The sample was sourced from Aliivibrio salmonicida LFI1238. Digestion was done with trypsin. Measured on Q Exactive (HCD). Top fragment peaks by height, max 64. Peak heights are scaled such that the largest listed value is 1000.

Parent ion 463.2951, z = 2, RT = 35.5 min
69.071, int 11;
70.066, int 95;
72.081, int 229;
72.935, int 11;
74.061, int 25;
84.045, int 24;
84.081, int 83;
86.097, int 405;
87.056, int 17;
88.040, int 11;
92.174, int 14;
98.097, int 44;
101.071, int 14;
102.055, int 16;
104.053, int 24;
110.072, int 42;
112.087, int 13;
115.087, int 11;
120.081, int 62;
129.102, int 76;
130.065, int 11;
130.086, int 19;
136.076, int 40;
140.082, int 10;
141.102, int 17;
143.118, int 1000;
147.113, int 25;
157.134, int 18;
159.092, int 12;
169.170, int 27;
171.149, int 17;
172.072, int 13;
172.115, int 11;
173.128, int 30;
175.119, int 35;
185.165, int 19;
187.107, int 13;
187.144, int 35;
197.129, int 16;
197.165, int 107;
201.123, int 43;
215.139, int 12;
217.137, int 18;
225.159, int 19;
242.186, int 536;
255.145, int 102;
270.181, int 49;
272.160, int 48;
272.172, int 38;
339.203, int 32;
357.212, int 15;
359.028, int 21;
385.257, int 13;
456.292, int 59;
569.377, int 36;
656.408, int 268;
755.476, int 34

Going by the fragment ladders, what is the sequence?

The 2+ precursor at m/z 463.2951 corresponds to a neutral mass of 924.576 Da.

Beginning at water plus a proton (19.018), read the y ions from the C-terminus:
y1 175.119: +156.101 = R
y2 272.172: +97.053 = P
y3 385.257: +113.085 = L/I
y4 456.292: +71.035 = A
y5 569.377: +113.085 = L/I
y6 656.408: +87.031 = S
y7 755.476: +99.068 = V
Going from the last y ion to the whole peptide (MH+): 170.11 = L/I with the terminal +57.02

The b series goes from the N-terminus, and its starting value is a proton (1.007):
b2 270.181: +269.174 = a gap, perhaps L/I + R
b3 357.212: +87.031 = S

With a calculated mass of 924.576 Da, (cam)-LVSIALPR is the matched peptide. Telling L from I takes more than these masses.

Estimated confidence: 90%
Ion assignments:
70.066 → Imm-P
72.081 → Imm-V
86.097 → Imm-L/I
112.087 → Imm-R-NH3
143.118 → a1
173.128 → internal SI-CO
175.119 → y1
187.107 → internal VS
201.123 → internal SI
242.186 → a2
255.145 → y2-NH3
270.181 → b2
272.160 → internal SIA
272.172 → y2
339.203 → b3-H2O
357.212 → b3
385.257 → y3
456.292 → y4
569.377 → y5
656.408 → y6
755.476 → y7